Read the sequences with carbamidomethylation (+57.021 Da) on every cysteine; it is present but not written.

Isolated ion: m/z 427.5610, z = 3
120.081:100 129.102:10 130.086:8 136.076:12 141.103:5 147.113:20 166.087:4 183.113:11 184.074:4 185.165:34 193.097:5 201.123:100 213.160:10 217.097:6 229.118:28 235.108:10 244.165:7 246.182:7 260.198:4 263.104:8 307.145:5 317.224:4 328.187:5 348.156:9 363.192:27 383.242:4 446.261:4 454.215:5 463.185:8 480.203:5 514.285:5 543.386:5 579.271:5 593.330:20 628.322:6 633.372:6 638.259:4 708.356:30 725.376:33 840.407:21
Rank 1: DLVIDPNMHVK (prob. 0.99)
Modifications: none; Monoisotopic mass: 1279.6595 Da; Mass error: +1.3 ppm; Explained intensity: 60%; Cleavages seen: 9 of 10; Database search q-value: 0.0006; Residues the ladder does not order: D1-L2
Annotated peaks:
120.081 100 ?
129.102 10 y(1)-H2O
130.086 8 y(1)-NH3
136.076 12 ?
141.103 5 ?
147.113 20 y(1)
166.087 4 ?
183.113 11 ?
184.074 4 ?
185.165 34 internal LV-CO
193.097 5 ?
201.123 100 a(2)
213.160 10 internal LV
217.097 6 ?
229.118 28 b(2)
235.108 10 ?
244.165 7 ?
246.182 7 y(2)
260.198 4 ?
263.104 8 ?
307.145 5 ?
317.224 4 ?
328.187 5 b(3)
348.156 9 ?
363.192 27 y(6)++
383.242 4 y(3)
446.261 4 ?
454.215 5 ?
463.185 8 ?
480.203 5 internal PNMH
514.285 5 y(4)
543.386 5 ?
579.271 5 internal PNMHV
593.330 20 ?
628.322 6 y(5)
633.372 6 ?
638.259 4 ?
708.356 30 y(6)-NH3
725.376 33 y(6)
840.407 21 y(7)

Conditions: Sample conditions: organism: Turritopsis sp; material: cyst; treatment: mechanical injury. The digest was prepared with trypsin. Mass spectrometer: LTQ Orbitrap. Fragmentation method: HCD.